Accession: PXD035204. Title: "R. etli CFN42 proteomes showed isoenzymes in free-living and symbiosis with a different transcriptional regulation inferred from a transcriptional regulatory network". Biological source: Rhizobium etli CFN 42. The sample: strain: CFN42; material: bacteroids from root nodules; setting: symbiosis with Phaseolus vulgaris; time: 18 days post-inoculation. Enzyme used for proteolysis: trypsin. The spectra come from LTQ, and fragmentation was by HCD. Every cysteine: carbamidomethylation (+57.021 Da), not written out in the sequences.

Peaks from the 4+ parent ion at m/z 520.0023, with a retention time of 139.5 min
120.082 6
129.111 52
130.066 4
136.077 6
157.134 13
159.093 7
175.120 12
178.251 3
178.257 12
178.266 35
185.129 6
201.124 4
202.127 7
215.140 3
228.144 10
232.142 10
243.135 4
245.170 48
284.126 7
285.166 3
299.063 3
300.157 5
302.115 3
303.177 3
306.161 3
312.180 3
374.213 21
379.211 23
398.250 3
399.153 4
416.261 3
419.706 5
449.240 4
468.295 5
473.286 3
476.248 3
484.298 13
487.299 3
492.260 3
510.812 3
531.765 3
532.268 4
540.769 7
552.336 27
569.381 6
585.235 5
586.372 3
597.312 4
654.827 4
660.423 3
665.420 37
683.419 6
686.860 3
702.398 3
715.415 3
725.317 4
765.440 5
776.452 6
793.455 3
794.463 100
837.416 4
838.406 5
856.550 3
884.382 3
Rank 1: ALDPADWDIEILEM[+15.9949]HHR
Conf.: fairly confident
Modified residues: oxidation on M14
Chemical formula: C91H137N25O29S
Calculated monoisotopic mass: 2075.9735 Da
Mass error: +3.2 ppm
Share of listed intensity explained: 15%
Backbone bonds with an ion: 11 of 16
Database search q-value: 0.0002
From protein: 4-hydroxy-tetrahydrodipicolinate reductase (dapB, Q2KDU1)
Location: 146-162
Neutral mass: 2075.980 Da
Peak annotations:
120.082 6 none
129.111 52 none
130.066 4 none
136.077 6 none
157.134 13 a2
159.093 7 immonium W
175.120 12 y1
178.251 3 none
178.257 12 none
178.266 35 none
185.129 6 b2
201.124 4 none
202.127 7 none
215.140 3 none
228.144 10 none
232.142 10 none
243.135 4 none
245.170 48 none
284.126 7 none
285.166 3 none
299.063 3 none
300.157 5 b3
302.115 3 none
303.177 3 none
306.161 3 none
312.180 3 y2
374.213 21 none
379.211 23 none
398.250 3 none
399.153 4 none
416.261 3 none
419.706 5 y6++
449.240 4 y3
468.295 5 none
473.286 3 none
476.248 3 y7++
484.298 13 none
487.299 3 none
492.260 3 none
510.812 3 none
531.765 3 y8-H2O++
532.268 4 y8-H2O++ isotope
540.769 7 y8++
552.336 27 none
569.381 6 none
585.235 5 none
586.372 3 none
597.312 4 y9++
654.827 4 y10++
660.423 3 none
665.420 37 none
683.419 6 none
686.860 3 none
702.398 3 none
715.415 3 none
725.317 4 y5
765.440 5 none
776.452 6 none
793.455 3 none
794.463 100 none
837.416 4 none
838.406 5 y6
856.550 3 none
884.382 3 b8